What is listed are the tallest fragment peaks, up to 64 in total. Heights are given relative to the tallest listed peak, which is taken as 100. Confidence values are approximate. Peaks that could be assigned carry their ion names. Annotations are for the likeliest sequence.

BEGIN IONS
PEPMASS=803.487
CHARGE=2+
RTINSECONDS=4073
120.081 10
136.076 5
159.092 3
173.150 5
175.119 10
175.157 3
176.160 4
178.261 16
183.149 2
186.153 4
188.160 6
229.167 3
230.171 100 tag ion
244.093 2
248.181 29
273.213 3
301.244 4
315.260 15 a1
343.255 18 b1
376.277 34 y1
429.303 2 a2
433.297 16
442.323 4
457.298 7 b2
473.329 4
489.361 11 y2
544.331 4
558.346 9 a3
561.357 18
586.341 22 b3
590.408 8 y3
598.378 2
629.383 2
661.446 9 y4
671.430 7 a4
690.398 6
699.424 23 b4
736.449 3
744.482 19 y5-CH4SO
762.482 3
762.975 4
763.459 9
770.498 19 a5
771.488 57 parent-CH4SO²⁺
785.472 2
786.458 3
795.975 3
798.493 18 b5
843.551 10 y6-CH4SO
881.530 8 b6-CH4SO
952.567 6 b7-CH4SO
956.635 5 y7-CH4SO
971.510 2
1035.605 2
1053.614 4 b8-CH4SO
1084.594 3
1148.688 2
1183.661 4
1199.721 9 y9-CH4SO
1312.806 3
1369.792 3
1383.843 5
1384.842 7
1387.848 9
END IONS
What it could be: {"(+229.16)-INELVM(+15.99)ATLK(+229.16)": 0.99}
Modifications: a TMT 6/10/11-plex tag on the N-terminus, oxidation on M6 and a TMT 6/10/11-plex tag on K10; Explained intensity: 64%; Protein: Ubiquinol-cytochrome-c reductase complex assembly factor 3 (LOC100751590, G3I061); Species: Cricetulus griseus; Order taken from the database: none

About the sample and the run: Organism of origin: Cricetulus griseus. Recorded for this sample: tmt channels: CHO-K1-IgG cells, CHL-YN-IgG cells, lung tissue (triplicates); fraction: 24. The proteins were cleaved with trypsin. The instrument in this experiment was Orbitrap Fusion Lumos; ions were fragmented by HCD.